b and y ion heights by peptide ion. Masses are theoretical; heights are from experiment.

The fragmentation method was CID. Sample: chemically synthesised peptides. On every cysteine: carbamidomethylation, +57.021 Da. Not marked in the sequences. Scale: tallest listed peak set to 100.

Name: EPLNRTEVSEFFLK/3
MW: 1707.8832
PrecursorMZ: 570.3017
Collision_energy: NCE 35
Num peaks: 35
204.14 1 y3^2
227.10 1 b2
260.20 3 y2
305.67 1 b5^2
340.19 1 b3
342.19 1 y5^2
356.19 1 b6^2
385.71 25 y6^2
407.27 8 y3
420.71 1 b7^2
435.24 35 y7^2
454.23 1 b4
470.25 2 b8^2
499.76 2 y8^2
513.76 9 b9^2
550.29 6 y9^2
554.33 27 y4
578.29 1 b10^2
610.33 1 b5
628.34 15 y10^2
651.82 1 b11^2
683.38 24 y5
685.36 40 y11^2
711.38 1 b6
725.35 1 b12^2
741.90 11 y12^2
770.41 100 y6
781.90 1 b13^2
790.43 1 y13^2
840.42 1 b7
869.48 54 y7
939.49 1 b8
998.52 6 y8
1026.52 1 b9
1099.57 2 y9

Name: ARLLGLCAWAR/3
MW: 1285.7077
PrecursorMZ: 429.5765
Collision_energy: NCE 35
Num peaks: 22
216.62 21 y3^2
227.66 6 b4^2
228.15 3 b2
246.16 23 y2
256.17 1 b5^2
341.23 1 b3
428.25 1 b8^2
432.24 50 y3
454.31 7 b4
473.75 1 y8^2
503.27 100 y4
511.34 11 b5
530.29 3 y9^2
556.81 9 b10^2
608.34 1 y10^2
624.42 37 b6
663.30 37 y5
776.39 1 y6
784.45 10 b7
833.41 1 y7
855.49 4 b8
1041.57 1 b9

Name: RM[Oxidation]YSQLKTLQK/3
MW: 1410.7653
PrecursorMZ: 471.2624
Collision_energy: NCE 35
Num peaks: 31
138.09 1 y2^2
147.11 22 y1
234.11 2 b3^2
245.16 1 y4^2
275.17 5 y2
277.62 6 b4^2
304.14 3 b2
309.20 6 y5^2
341.65 5 b5^2
365.74 9 y6^2
388.26 9 y3
398.19 17 b6^2
462.24 100 b7^2
467.21 2 b3
473.29 1 y8^2
489.30 37 y4
512.77 9 b8^2
554.24 15 b4
569.31 20 b9^2
617.40 26 y5
628.34 6 y10^2
633.34 35 b10^2
682.30 32 b5
730.48 15 y6
795.38 42 b6
858.54 1 y7
923.48 3 b7
945.57 1 y8
1024.52 1 b8
1108.64 1 y9
1137.61 1 b9

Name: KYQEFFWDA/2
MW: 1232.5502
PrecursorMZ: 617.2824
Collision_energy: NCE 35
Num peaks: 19
205.08 15 y2
275.14 1 b4^2
292.17 2 b2
348.67 1 b5^2
391.16 35 y3
420.22 16 b3
422.21 1 b6^2
515.25 13 b7^2
538.23 35 y4
549.27 17 b4
572.76 100 b8^2
685.30 12 y5
696.34 47 b5
814.34 11 y6
843.40 74 b6
942.40 3 y7
1029.48 60 b7
1105.46 1 y8
1144.51 5 b8

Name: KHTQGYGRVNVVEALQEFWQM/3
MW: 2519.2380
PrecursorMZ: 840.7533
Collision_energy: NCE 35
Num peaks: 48
248.14 1 b4^2
266.16 1 b2
278.12 3 y2
358.18 1 b6^2
367.21 1 b3
386.69 1 b7^2
464.20 5 y3
495.27 1 b4
514.28 1 b9^2
552.29 1 b5
571.30 1 b10^2
611.26 3 y4
620.83 6 b11^2
670.37 12 b12^2
715.35 1 b6
734.89 13 b13^2
740.31 4 y5
770.40 11 b14^2
772.37 1 b7
826.95 9 b15^2
868.37 4 y6
874.94 1 y14^2
890.98 26 b16^2
903.45 1 y15^2
928.47 1 b8
955.50 42 b17^2
981.45 3 y7
984.99 1 y16^2
1013.50 1 y17^2
1029.03 100 b18^2
1052.49 2 y8
1077.53 1 y18^2
1122.07 94 b19^2
1128.05 1 y19^2
1141.59 1 b10
1181.53 2 y9
1186.10 14 b20^2
1196.58 1 y20^2
1240.65 1 b11
1280.60 1 y10
1339.72 1 b12
1379.67 1 y11
1468.77 1 b13
1493.71 1 y12
1539.80 1 b14
1592.78 1 y13
1652.89 1 b15
1748.88 1 y14

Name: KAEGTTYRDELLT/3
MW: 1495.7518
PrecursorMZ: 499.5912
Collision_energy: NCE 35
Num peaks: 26
165.09 1 b3^2
200.14 1 b2
233.15 1 y2
244.13 1 b5^2
329.18 1 b3
346.23 1 y3
376.18 1 b7^2
386.20 1 b4
454.24 1 b8^2
455.24 1 y7^2
475.28 1 y4
511.75 1 b9^2
556.29 1 y9^2
576.27 5 b10^2
584.80 1 y10^2
588.30 1 b6
590.30 1 y5
632.81 19 b11^2
649.32 1 y11^2
684.84 1 y12^2
689.35 100 b12^2
746.40 1 y6
751.36 1 b7
909.47 1 y7
1151.53 1 b10
1168.58 1 y10

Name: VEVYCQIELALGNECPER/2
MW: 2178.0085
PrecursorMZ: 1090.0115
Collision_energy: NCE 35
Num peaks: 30
304.16 1 y2
328.19 2 b3
401.21 15 y3
491.25 2 b4
523.24 1 y9^2
561.24 21 y4
644.30 2 y11^2
651.28 2 b5
690.29 11 y5
764.87 1 y13^2
779.34 5 b6
804.33 21 y6
861.35 100 y7
892.42 12 b7
974.44 50 y8
1021.47 11 b8
1040.48 2 y17^2
1045.47 43 y9
1134.55 18 b9
1158.56 19 y10
1205.59 27 b10
1287.60 18 y11
1318.67 23 b11
1375.69 6 b12
1400.68 8 y12
1489.74 1 b13
1528.74 2 y13
1618.78 4 b14
1688.77 3 y14
1778.81 3 b15

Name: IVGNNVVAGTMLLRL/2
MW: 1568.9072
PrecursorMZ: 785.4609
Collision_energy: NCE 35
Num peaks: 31
270.18 2 b3
288.20 12 y2
384.22 3 b4
401.29 10 y3
402.24 2 y7^2
487.30 1 y9^2
498.27 4 b5
514.37 17 y4
597.34 18 b6
645.41 16 y5
650.87 3 y12^2
679.38 33 y13^2
696.40 14 b7
719.91 33 b14^2
728.92 12 y14^2
746.46 11 y6
767.44 30 b8
803.48 57 y7
824.46 2 b9
874.52 79 y8
925.51 3 b10
973.59 100 y9
1056.55 6 b11
1072.65 18 y10
1169.63 6 b12
1186.70 9 y11
1282.72 8 b13
1300.74 3 y12
1357.76 19 y13
1438.82 1 b14
1456.83 1 y14